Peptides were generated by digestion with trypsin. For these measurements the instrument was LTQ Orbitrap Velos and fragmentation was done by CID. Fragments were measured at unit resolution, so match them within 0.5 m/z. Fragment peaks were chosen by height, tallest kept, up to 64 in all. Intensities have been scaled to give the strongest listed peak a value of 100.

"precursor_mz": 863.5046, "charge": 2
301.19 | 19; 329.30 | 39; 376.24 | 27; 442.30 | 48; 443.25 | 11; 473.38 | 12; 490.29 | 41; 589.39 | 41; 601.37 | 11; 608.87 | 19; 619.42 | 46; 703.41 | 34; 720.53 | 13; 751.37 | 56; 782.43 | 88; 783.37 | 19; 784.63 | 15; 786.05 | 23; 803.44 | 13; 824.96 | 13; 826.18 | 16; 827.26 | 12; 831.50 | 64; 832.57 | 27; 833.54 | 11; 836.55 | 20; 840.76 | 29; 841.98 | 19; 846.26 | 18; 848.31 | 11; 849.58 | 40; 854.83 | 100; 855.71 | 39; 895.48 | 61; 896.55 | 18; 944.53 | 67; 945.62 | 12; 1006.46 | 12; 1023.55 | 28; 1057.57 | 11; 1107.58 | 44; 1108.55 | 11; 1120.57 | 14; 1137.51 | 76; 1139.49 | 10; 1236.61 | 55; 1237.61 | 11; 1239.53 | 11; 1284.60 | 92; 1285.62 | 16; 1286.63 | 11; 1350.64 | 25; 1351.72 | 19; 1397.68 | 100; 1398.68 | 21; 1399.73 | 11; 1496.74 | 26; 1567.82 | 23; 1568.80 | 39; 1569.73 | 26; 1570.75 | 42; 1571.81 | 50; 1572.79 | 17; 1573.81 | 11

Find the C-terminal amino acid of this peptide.
The residue is lysine (K).

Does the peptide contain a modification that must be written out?
Yes: a TMT 6/10/11-plex tag on the N-terminus and a TMT 6/10/11-plex tag on K10.

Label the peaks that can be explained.
301.19 a1 | 329.30 b1 | 376.24 y1 | 442.30 b2 | 443.25 b2 iso1 | 490.29 y2 | 589.39 b3 | 601.37 y3-H2O | 619.42 y3 | 703.41 b4 | 782.43 y4 | 783.37 y4 iso1 | 803.44 a5 | 831.50 b5 | 832.57 b5 iso1 | 854.83 precursor-H2O++ | 895.48 y5 | 896.55 y5 iso1 | 944.53 b6 | 945.62 b6 iso1 | 1023.55 y6 | 1107.58 b7 | 1108.55 b7 iso1 | 1120.57 y7-NH3 | 1137.51 y7 | 1236.61 b8 | 1237.61 b8 iso1 | 1284.60 y8 | 1285.62 y8 iso1 | 1350.64 b9 | 1351.72 b9 iso1 | 1397.68 y9 | 1398.68 y9 iso1

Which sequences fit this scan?
(tmt)-VLFNQLYENK(tmt) - secure, 99%

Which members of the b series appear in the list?
b1, b2, b3, b4, b5, b6, b7, b8 and b9.

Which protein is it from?
Dedicator of cytokinesis protein 1 (Dock1, Q8BUR4), residues 754 to 763.

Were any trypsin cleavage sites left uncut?
There are none.